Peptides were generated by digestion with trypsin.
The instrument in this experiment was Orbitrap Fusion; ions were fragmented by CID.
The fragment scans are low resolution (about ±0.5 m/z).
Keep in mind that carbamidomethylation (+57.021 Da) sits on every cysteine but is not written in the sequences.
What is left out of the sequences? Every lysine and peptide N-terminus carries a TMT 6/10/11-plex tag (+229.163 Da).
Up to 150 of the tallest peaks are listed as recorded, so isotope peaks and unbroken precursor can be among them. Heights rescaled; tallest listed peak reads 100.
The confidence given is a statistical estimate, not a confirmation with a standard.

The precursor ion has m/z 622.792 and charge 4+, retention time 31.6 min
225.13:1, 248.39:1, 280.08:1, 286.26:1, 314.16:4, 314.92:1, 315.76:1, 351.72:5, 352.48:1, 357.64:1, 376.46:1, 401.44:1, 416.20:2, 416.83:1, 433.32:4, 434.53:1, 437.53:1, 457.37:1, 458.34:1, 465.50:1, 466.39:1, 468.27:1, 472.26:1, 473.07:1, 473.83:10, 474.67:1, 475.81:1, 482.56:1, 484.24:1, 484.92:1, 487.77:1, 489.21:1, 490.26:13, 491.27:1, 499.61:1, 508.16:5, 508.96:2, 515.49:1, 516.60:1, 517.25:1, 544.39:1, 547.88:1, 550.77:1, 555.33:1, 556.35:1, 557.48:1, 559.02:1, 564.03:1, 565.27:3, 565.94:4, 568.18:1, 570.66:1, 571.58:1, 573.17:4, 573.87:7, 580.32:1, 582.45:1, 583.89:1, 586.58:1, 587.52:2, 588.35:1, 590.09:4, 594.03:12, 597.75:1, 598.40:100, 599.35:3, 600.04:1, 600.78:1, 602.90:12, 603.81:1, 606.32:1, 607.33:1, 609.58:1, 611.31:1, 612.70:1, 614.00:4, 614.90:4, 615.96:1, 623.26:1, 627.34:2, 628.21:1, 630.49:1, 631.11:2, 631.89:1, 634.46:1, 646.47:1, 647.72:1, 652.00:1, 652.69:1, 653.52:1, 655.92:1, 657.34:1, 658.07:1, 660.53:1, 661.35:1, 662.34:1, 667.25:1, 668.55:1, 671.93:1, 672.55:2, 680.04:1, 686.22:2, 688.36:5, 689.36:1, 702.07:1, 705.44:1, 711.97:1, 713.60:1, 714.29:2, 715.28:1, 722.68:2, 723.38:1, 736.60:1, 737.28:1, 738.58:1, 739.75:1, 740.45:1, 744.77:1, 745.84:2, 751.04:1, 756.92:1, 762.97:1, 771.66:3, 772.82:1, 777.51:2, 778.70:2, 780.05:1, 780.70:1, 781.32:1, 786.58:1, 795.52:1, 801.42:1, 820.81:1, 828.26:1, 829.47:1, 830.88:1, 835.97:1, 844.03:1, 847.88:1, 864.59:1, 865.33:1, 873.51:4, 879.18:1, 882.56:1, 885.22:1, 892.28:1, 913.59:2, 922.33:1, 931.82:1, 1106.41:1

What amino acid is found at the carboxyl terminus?
Lysine, written K.

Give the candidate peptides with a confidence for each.
KDEDS[Phospho]DDESQSSHGGK (prob. 0.99)

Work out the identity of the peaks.
598.40	precursor-H3PO4⁴⁺
490.26	y3
473.83	b4²⁺
351.72	b2²⁺
508.16	b5-H3PO4²⁺
614.90	b6²⁺
565.94	b6-H3PO4²⁺
433.32	y2
573.17	y9²⁺
314.16	y4²⁺
631.11	y10²⁺
722.68	y12-H3PO4²⁺
491.27	y3 M+1